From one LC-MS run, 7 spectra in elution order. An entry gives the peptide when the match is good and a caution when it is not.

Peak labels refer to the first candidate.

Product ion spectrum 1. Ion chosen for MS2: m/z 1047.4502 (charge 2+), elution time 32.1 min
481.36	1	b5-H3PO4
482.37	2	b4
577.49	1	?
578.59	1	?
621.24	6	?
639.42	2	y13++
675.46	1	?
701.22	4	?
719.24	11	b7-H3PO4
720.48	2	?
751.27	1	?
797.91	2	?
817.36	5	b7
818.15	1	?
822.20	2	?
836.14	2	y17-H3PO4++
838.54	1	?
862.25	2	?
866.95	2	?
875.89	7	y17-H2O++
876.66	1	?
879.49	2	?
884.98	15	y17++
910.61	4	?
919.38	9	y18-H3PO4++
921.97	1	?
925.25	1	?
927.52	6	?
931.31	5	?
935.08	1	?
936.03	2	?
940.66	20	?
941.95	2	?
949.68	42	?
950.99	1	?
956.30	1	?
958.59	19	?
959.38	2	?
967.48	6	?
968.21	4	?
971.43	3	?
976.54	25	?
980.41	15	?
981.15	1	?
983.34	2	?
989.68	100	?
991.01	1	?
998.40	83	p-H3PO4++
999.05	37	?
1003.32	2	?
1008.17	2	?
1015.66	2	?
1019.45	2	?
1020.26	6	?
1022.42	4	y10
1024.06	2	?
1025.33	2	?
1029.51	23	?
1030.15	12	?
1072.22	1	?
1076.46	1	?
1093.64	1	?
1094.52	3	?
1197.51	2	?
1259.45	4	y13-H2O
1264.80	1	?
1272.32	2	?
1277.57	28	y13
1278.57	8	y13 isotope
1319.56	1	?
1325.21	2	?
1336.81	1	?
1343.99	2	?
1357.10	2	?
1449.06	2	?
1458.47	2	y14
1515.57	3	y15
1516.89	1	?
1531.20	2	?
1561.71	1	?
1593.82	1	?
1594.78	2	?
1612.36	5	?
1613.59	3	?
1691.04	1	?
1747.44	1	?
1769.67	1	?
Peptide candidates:
  GTS[+79.9663]RPGT[+79.9663]PSAEAASTSSTLR	85%
  GT[+79.9663]SRPGT[+79.9663]PSAEAASTSSTLR	15%
Positional isomers that this scan does not fully resolve.
Elemental formula: C77H134N26O38P2
Cleavages seen: 6 of 19
Organism: Mus musculus

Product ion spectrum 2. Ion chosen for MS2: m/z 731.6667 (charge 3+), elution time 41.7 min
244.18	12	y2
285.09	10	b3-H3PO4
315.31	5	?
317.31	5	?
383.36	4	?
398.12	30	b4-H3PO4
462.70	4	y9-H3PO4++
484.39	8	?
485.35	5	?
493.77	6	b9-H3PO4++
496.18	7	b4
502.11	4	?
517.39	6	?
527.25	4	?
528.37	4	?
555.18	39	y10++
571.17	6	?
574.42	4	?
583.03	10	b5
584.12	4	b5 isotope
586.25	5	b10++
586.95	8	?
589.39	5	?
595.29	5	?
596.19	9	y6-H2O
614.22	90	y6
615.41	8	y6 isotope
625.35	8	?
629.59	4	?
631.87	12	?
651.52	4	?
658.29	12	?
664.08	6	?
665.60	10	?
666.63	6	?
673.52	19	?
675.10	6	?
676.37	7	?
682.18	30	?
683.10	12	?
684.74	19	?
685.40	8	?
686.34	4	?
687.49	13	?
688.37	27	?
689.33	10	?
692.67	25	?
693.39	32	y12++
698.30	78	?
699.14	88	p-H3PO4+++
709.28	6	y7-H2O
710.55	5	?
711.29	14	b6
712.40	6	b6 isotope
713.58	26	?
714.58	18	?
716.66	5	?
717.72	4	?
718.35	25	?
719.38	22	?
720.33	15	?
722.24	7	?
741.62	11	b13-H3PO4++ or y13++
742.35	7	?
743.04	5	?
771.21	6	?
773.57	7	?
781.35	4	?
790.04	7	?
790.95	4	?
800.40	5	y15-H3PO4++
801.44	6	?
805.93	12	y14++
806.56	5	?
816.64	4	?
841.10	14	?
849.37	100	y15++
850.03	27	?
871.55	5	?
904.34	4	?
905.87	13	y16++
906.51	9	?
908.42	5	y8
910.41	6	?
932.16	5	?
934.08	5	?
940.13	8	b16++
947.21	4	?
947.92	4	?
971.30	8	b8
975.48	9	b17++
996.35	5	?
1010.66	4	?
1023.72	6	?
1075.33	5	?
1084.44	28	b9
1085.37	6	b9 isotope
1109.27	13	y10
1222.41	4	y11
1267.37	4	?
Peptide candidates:
  S[+79.9663]NTISKPYISNT[+79.9663]LPSDAPK	45%
  SNT[+79.9663]ISKPYISNT[+79.9663]LPSDAPK	45%
Positional isomers that this scan does not fully resolve.
Organism: Mus musculus

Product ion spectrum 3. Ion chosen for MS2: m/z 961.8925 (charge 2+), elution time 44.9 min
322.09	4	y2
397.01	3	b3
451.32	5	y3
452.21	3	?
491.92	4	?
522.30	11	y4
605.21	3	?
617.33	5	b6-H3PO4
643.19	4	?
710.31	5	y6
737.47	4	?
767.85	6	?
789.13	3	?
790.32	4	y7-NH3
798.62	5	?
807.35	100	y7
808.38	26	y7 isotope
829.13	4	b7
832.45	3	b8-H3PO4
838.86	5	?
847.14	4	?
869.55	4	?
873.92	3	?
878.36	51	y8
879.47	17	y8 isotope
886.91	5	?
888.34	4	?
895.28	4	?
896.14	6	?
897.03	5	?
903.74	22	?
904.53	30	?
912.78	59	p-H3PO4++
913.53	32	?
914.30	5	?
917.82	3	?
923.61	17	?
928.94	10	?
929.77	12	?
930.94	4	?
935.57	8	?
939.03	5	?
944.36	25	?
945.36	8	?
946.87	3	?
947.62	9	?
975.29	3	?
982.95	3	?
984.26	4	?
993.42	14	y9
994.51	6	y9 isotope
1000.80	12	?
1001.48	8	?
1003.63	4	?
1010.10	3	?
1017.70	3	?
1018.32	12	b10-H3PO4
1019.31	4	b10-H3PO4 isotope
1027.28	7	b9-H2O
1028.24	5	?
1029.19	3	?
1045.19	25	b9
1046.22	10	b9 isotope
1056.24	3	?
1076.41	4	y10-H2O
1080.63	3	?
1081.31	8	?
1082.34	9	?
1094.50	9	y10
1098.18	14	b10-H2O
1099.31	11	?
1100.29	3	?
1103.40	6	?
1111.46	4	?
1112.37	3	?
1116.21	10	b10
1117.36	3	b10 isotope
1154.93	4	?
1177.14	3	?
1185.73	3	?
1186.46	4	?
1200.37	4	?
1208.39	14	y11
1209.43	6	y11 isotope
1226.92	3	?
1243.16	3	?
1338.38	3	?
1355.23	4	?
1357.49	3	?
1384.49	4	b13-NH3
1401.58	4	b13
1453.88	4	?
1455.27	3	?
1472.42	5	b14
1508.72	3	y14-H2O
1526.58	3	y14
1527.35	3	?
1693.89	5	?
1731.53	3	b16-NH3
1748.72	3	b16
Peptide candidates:
  TQS[+79.9663]GNFNTDAPGMAEFR	85%
  T[+79.9663]QSGNFNTDAPGMAEFR	15%
Positional isomers that this scan does not fully resolve.
Elemental formula: C77H116N23O31PS
Cleavages seen: 11 of 16
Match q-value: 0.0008
Organism: Mus musculus

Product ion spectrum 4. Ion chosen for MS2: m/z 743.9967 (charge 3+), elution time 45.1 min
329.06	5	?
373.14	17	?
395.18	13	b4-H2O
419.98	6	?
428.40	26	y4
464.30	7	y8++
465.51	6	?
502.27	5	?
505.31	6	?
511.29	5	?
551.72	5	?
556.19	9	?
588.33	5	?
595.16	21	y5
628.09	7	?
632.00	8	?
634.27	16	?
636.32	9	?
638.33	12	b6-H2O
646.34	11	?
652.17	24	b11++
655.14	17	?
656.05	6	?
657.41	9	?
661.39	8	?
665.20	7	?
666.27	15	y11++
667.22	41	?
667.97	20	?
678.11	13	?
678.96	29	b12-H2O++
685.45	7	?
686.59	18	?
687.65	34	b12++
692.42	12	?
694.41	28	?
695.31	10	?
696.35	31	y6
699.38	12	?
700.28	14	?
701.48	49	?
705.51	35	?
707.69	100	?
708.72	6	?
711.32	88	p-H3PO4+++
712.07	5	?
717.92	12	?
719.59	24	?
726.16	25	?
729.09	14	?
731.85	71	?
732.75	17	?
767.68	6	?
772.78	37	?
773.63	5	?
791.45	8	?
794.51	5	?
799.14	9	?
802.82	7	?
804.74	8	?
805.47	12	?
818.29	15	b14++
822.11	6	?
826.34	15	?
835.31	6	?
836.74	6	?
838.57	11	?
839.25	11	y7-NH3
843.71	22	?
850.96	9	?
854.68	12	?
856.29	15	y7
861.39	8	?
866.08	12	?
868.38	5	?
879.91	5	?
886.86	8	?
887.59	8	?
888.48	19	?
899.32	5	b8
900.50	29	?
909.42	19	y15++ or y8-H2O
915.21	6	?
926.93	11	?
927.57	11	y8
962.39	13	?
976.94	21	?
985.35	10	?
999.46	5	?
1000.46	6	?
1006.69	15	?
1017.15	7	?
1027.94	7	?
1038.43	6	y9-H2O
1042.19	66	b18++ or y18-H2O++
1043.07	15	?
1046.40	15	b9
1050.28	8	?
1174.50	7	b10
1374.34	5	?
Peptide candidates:
  EIGINEDQFQEAC[+57.0215]TS[+79.9663]PLAK	98%
Elemental formula: C91H145N24O37PS
Cleavages seen: 8 of 18
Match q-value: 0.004
Organism: Mus musculus

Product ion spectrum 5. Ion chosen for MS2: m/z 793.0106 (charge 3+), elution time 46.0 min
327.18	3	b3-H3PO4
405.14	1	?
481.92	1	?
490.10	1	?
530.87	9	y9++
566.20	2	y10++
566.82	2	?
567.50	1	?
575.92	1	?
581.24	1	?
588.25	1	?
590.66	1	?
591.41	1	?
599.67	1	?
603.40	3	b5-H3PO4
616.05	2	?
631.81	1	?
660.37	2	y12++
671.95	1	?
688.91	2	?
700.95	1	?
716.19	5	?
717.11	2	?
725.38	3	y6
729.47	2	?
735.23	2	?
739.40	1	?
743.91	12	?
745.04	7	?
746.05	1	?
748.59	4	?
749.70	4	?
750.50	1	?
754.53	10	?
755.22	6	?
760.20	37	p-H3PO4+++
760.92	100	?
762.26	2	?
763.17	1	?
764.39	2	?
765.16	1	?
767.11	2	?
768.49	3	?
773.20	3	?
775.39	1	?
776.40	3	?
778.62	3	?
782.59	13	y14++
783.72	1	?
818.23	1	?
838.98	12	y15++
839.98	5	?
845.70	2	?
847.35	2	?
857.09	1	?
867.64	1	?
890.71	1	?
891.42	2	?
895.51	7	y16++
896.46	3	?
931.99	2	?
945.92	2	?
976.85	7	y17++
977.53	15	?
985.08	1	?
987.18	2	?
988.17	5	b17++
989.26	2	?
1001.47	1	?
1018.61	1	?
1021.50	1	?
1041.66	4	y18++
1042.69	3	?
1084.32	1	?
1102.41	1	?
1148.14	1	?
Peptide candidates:
  S[+79.9663]QEYLLDEGMAPGT[+79.9663]PPKEVR	99%
Elemental formula: C96H155N25O39P2S
Cleavages seen: 10 of 19
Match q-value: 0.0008
Organism: Mus musculus

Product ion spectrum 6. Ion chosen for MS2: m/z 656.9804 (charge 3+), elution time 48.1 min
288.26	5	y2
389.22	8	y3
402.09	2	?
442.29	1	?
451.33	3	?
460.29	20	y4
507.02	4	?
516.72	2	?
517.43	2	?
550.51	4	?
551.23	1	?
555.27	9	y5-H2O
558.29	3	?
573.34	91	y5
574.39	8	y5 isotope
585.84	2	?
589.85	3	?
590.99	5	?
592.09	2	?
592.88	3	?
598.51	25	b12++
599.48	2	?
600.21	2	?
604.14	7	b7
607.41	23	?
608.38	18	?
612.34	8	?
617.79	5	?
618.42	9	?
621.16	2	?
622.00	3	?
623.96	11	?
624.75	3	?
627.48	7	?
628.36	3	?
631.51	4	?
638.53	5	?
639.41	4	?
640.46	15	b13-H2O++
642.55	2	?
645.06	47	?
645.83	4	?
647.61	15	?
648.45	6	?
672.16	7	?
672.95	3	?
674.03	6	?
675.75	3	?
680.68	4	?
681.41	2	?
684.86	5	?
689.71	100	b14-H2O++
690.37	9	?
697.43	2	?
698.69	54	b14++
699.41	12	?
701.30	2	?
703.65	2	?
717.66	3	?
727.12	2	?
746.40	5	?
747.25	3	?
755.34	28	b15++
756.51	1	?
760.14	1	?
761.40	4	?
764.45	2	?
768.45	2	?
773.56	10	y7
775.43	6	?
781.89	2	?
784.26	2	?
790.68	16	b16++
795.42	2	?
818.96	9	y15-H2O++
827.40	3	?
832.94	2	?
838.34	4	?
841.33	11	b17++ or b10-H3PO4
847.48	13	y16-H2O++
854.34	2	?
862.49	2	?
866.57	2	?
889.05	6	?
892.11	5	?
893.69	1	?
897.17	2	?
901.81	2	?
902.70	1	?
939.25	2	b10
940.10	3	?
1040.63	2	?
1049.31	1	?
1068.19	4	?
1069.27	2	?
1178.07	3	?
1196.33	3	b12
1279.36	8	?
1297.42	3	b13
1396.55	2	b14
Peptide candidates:
  ASVGSDSS[+79.9663]PAEQTVLATLR	90%
  ASVGSDS[+79.9663]SPAEQTVLATLR	10%
Positional isomers that this scan does not fully resolve.
Elemental formula: C78H134N23O34P
Cleavages seen: 8 of 18
Organism: Mus musculus

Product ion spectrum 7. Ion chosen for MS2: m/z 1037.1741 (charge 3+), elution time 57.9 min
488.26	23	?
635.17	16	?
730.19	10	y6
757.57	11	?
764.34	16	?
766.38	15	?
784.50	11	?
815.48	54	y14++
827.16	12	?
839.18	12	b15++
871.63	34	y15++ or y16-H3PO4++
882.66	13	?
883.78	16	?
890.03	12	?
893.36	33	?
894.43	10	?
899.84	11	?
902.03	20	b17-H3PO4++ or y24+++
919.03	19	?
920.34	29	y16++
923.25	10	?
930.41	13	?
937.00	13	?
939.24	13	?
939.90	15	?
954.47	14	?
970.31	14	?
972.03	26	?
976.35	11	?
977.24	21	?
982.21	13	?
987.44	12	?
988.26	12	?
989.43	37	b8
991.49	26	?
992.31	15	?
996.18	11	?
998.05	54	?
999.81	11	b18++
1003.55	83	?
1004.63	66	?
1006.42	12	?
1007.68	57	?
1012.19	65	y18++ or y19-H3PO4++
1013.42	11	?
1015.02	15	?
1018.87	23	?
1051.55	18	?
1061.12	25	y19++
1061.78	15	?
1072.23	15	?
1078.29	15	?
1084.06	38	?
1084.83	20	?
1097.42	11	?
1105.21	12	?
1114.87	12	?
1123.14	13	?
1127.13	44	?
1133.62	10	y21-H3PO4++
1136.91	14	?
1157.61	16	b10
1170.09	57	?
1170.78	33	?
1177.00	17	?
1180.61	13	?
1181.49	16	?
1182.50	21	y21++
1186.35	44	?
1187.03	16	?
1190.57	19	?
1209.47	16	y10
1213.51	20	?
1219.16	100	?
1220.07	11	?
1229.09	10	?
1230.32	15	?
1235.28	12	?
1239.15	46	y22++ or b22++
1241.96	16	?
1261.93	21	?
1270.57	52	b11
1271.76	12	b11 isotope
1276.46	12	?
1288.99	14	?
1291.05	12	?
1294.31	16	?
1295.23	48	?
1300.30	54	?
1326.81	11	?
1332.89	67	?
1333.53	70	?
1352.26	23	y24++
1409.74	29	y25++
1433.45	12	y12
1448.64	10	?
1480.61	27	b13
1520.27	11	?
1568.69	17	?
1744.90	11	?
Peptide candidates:
  YQDLLISRPALPLPVGS[+79.9663]PSS[+79.9663]QPESLER	60%
  YQDLLISRPALPLPVGS[+79.9663]PS[+79.9663]SQPESLER	30%
  YQDLLISRPALPLPVGS[+79.9663]PSSQPES[+79.9663]LER	5%
Positional isomers that this scan does not fully resolve.
Organism: Mus musculus

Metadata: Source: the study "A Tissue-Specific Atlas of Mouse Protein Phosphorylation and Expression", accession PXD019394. The sample material stems from Mus musculus. Sample conditions: run type: fraction series; material: testis; extract: phosphopeptides, SCX-IMAC enrichment; fraction: 4. Enzyme: trypsin. The mass spectrometer used was LTQ Orbitrap, with CID as the fragmentation method. Expect fragment mass errors of up to 0.5 m/z.